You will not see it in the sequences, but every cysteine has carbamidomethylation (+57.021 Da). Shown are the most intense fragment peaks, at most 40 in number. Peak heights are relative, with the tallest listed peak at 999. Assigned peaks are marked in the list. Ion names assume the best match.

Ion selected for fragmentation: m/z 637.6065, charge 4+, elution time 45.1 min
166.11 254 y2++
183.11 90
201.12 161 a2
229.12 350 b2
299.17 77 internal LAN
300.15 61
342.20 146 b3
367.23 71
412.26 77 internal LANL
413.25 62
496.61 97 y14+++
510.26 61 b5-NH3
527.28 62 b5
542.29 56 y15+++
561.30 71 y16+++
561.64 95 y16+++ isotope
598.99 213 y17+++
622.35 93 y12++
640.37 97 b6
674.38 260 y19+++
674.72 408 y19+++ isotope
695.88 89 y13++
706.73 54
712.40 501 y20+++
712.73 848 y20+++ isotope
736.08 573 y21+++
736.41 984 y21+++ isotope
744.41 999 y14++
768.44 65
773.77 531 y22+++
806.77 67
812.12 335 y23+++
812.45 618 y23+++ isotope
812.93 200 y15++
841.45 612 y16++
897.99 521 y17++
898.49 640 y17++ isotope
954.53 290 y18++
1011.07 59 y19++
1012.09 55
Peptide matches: {"LDLANLLLGHPFGLEGVVVSGDRR": "99%"}
Bonds covered: 13 of 23
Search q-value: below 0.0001
Organism: Ferrimicrobium acidiphilum
Order taken from the database: G13-D22

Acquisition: The origin of the sample is Ferrimicrobium acidiphilum DSM 19497. Sample details: strain: DSM 19497; material: cells. Proteolytic enzyme: trypsin. Acquired on Orbitrap Fusion with HCD.